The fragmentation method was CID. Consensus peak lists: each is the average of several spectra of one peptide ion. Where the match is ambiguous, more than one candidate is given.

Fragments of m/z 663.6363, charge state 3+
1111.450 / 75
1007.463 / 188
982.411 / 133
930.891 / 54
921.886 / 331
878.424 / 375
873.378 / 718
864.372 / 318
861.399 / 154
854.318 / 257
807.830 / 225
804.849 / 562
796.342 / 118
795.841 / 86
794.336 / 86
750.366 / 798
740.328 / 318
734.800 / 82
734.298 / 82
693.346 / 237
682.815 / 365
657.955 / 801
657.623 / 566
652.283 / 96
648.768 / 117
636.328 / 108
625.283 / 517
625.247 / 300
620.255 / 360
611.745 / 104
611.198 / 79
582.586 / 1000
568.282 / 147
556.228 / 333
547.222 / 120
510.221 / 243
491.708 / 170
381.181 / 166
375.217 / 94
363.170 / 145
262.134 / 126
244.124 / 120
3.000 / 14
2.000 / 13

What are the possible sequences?
DKHEDGGDKEQGGGGFIDK 0.99

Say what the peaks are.
b2 (244.124), y2 (262.134), b3-18 (363.170), y3 (375.217), b3 (381.181), b9^2 (491.708), b4 (510.221), b10-18^2 (547.222), b10^2 (556.228), y11^2 (568.282), y17^3 (582.586), b11-17^2 (611.745), b11^2 (620.255), b5 (625.247), y18^3 (625.283), y6 (636.328), b12^2 (648.768), parent-18^3 (657.623), parent-17^3 (657.955), y14^2 (682.815), y7 (693.346), b15^2 (734.298), b15^2 isotope (734.800), y15^2 (740.328), y8 (750.366), y16-18^2 (795.841), y16-17^2 (796.342), y16^2 (804.849), b16^2 (807.830), b8 (854.318), y9-17 (861.399), b17^2 (864.372), y17^2 (873.378), y9 (878.424), b18^2 (921.886), b9 (982.411), y10 (1007.463), b10 (1111.450)